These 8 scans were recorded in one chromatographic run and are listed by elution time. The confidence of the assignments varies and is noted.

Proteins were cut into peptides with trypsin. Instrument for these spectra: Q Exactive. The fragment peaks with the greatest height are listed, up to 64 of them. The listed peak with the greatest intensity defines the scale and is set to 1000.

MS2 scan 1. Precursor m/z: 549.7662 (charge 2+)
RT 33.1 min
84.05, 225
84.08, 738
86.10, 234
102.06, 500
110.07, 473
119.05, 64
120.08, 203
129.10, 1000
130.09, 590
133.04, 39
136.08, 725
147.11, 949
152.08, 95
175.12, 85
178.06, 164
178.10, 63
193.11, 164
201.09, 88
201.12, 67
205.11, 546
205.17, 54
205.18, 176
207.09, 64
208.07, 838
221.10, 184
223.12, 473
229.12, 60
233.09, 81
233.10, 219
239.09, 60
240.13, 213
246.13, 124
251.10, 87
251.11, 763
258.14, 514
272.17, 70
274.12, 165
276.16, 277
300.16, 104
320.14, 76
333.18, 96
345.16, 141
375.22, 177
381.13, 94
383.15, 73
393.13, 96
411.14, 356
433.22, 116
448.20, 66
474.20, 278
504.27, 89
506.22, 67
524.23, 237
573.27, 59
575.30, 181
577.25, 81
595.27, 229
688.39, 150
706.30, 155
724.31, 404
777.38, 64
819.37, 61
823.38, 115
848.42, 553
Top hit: no peptide assigned
Neutral mass: 1097.518 Da

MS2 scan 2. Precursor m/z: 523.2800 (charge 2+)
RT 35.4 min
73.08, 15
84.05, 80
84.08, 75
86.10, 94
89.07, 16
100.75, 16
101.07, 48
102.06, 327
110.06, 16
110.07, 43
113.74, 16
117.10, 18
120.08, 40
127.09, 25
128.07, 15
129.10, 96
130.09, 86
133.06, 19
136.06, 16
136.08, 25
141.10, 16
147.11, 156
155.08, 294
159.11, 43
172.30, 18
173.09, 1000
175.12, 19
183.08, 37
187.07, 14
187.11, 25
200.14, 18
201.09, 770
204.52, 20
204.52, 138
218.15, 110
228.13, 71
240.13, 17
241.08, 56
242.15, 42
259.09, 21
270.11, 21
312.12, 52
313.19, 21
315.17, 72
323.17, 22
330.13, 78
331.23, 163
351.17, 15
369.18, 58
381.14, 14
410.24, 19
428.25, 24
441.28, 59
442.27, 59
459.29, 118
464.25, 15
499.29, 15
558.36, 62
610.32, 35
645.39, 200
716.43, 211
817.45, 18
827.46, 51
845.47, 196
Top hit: AEEEKQLAK (prob. 90%)
Neutral mass: 1044.545 Da
Assignments: y1 147.11, y2 218.15, y3 331.23, y4 459.29, y6 716.43, y7 845.47, b2 201.09, b3 330.13, y1-H2O 129.10, y1-NH3 130.09, y2-H2O 200.14, y4-H2O 441.28, y4-NH3 442.27, y7-H2O 827.46, b2-H2O 183.08, b3-H2O 312.12, a2 173.09, int EE-H2O 241.08, int QL 242.15, int EE 259.09, int QLA 313.19, int EKQL 499.29, imm(E-H2O) 84.05, imm(K-NH3) 84.08, imm(L/I) 86.10, imm(Q) 101.07, imm(E) 102.06

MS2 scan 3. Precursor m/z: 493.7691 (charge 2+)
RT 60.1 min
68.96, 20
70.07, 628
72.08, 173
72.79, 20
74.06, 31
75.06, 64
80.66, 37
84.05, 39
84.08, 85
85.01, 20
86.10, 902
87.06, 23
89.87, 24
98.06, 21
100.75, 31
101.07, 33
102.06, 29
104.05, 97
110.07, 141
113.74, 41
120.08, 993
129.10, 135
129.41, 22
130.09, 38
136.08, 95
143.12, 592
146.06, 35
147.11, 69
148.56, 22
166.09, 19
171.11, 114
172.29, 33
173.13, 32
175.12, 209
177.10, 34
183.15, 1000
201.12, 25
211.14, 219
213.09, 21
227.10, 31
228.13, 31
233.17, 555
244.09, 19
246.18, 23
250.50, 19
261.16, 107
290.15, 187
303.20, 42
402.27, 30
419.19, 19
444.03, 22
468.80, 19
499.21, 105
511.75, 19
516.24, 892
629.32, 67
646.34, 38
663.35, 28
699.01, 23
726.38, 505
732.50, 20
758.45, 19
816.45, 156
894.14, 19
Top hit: FLPIPEDR (prob. 95%)
Neutral mass: 985.524 Da
Assignments: y1 175.12, y2 290.15, y3 419.19, y4 516.24, y5 629.32, y6 726.38, b2 261.16, y4-NH3 499.21, a2 233.17, int LP-CO 183.15, int LP 211.14, int PE 227.10, imm(P) 70.07, imm(E-H2O) 84.05, imm(L/I) 86.10, imm(E) 102.06, imm(F) 120.08

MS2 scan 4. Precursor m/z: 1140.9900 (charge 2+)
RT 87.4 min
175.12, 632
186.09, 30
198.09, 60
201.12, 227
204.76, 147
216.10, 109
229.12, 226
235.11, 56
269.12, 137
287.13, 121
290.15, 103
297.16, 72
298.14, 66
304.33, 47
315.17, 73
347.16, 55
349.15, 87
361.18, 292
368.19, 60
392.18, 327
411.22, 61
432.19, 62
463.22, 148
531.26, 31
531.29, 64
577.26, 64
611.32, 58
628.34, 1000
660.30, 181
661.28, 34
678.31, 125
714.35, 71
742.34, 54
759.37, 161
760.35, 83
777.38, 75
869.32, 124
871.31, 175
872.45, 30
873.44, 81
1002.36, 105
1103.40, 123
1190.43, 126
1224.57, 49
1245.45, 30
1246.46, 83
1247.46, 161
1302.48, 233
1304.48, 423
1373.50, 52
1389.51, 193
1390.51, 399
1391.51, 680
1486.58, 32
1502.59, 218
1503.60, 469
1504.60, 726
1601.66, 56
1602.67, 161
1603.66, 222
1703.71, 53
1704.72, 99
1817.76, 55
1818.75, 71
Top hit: unassigned
Neutral mass: 2279.965 Da

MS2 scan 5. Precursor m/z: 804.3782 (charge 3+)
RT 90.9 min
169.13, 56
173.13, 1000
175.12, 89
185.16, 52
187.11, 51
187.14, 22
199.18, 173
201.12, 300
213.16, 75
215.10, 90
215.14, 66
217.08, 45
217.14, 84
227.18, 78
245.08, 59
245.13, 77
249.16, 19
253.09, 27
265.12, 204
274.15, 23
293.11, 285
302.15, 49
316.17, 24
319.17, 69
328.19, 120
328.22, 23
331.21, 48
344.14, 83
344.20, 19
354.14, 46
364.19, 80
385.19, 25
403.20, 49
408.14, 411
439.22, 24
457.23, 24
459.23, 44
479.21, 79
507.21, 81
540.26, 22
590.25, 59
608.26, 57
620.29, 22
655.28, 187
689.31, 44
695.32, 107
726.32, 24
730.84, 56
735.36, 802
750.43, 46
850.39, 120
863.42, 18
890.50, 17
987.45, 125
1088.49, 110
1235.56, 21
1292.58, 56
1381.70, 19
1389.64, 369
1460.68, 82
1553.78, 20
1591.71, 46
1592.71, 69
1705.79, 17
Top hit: no peptide assigned
Neutral mass: 2410.113 Da

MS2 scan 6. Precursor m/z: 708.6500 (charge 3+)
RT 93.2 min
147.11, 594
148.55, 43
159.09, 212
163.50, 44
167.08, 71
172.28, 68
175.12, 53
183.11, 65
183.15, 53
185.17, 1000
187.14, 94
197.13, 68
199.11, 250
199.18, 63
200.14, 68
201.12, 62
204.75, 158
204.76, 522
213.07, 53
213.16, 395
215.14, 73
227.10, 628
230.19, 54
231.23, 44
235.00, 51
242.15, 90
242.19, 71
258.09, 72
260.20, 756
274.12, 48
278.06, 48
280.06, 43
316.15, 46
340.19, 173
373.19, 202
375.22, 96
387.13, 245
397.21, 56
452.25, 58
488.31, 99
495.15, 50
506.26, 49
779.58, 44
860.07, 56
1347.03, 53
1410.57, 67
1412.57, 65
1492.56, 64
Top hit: no confident match
Neutral mass: 2122.928 Da

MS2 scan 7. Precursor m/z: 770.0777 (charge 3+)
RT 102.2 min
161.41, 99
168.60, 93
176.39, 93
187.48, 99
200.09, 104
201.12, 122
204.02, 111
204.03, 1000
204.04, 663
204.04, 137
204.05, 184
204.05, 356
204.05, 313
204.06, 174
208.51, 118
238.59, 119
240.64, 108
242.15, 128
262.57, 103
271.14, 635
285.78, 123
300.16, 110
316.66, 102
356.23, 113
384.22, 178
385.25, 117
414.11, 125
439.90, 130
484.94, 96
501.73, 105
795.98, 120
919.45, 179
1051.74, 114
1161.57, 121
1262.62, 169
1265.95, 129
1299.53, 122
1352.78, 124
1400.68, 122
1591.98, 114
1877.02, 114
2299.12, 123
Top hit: AAQLLADIIHTEISLETNEAR (prob. 90%)
Neutral mass: 2307.211 Da
Assignments: y8 919.45, y10 1161.57, y11 1262.62, b3 271.14, b4 384.22, a4 356.23

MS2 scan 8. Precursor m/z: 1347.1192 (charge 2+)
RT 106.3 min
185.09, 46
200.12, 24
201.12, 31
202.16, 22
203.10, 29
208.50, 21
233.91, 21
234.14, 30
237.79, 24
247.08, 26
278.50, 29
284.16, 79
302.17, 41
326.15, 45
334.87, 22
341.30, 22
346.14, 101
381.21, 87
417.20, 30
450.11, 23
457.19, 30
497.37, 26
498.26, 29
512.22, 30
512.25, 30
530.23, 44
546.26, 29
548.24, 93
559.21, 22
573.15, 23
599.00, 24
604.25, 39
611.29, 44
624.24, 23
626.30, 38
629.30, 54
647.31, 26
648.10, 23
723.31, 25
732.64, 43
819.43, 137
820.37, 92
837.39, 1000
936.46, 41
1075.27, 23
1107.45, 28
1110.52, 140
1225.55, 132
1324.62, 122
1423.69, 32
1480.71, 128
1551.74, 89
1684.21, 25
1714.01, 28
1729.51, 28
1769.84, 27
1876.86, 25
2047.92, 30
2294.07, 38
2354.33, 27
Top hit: no peptide assigned
Neutral mass: 2692.224 Da